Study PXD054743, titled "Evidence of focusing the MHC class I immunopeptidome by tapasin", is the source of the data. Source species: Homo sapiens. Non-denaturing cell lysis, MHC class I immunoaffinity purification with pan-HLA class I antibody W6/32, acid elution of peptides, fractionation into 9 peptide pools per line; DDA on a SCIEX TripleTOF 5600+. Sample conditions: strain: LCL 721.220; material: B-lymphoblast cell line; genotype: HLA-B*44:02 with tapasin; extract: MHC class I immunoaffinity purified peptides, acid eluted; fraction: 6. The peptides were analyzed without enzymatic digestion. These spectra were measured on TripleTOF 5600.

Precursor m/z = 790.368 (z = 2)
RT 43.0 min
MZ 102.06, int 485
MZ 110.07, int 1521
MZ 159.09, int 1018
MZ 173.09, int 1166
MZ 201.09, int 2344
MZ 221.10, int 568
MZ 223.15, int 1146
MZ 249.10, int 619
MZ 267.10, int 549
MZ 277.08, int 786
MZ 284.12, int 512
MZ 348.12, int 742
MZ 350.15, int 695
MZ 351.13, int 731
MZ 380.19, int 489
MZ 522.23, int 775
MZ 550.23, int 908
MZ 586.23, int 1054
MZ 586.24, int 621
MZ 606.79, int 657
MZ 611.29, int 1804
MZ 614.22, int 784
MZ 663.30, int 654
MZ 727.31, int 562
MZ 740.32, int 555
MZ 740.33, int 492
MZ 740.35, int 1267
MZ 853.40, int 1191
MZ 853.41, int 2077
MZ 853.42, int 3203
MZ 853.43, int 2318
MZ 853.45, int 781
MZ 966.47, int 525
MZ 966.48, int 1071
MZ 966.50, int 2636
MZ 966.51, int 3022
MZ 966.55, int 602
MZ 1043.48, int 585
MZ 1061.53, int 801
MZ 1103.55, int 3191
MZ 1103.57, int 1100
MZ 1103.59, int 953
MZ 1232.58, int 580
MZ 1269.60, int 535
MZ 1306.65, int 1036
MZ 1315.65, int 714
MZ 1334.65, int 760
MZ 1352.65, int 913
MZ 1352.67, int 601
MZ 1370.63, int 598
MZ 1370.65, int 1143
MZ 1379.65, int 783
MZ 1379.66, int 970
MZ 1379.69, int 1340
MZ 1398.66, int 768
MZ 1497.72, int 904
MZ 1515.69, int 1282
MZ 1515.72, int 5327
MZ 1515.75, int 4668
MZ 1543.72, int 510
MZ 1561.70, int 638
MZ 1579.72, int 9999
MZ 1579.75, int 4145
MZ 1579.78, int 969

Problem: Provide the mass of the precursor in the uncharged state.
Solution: Applying (m/z − 1.00728) × 2 yields 1578.721 Da.

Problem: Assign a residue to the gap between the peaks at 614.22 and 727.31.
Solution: A residue mass of 113.08, that of leucine or isoleucine (L/I), matches the observed gap of 113.09.

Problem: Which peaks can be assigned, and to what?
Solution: y4 = 611.29; y5 = 740.33; y6 = 853.42; y7 = 966.50; y8 = 1103.57; y9 = 1232.58; y10 = 1379.65; b2 = 201.09; b3 = 348.12; b5 = 614.22; b6 = 727.31; b10(2+) = 606.79; b11 = 1398.66; y2-H2O = 350.15; y10-CH4SO = 1315.65; b3-CH4SO = 284.12; b11-CH4SO = 1334.65; a2 = 173.09; a5 = 586.23; a11 = 1370.65; prec = 1579.72; int. EHL = 380.19; Imm-E = 102.06; Imm-H = 110.07; Imm-W = 159.09

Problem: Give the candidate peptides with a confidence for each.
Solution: AEM(ox)EHLLERSWY [99%]

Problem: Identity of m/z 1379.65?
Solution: The peak at m/z 1379.65 belongs to y10, i.e. the last 10 residues (MEHLLERSWY), charge 1+.